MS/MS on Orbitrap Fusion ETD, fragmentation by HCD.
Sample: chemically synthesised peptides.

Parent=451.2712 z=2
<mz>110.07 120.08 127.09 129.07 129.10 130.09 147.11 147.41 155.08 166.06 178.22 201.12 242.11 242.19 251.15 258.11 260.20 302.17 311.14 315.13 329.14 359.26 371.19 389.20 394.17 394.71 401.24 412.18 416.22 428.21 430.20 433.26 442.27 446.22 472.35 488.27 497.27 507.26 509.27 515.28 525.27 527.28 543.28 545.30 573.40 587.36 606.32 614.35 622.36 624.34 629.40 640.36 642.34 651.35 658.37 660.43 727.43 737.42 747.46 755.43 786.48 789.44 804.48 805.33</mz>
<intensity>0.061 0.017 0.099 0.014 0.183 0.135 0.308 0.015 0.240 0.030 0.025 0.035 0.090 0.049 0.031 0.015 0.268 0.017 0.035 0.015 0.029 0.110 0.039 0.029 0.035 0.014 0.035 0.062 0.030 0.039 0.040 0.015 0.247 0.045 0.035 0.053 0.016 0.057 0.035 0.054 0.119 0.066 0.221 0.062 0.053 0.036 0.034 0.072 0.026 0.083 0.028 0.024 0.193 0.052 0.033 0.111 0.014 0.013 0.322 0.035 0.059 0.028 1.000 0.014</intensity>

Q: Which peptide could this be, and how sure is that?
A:
1) PGSSTLVLK (prob. 99%)

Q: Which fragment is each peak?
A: {"a2+": 127.09, "y1-H2O+": 129.10, "y1-NH3+": 130.09, "y1+": 147.11, "b2+": 155.08, "b3+": 242.11, "y2-H2O+": 242.19, "y2+": 260.20, "int(STL)": 302.17, "b4-H2O+": 311.14, "b4+": 329.14, "y3+": 359.26, "int(SSTL)": 389.20, "int(STLV)": 401.24, "b5-H2O+": 412.18, "b5+": 430.20, "prec-H2O++": 442.27, "y4+": 472.35, "a6+": 515.28, "b6-H2O+": 525.27, "b6+": 543.28, "y5+": 573.40, "a7+": 614.35, "b7-H2O+": 624.34, "b7+": 642.34, "y6+": 660.43, "a8+": 727.43, "b8-H2O+": 737.42, "y7+": 747.46, "b8+": 755.43, "y8-H2O+": 786.48, "y8+": 804.48}

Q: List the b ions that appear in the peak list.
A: b2, b3, b4, b5, b6, b7 and b8.

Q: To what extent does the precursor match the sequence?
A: The error is -0.2 ppm, given a calculated m/z of 451.2713.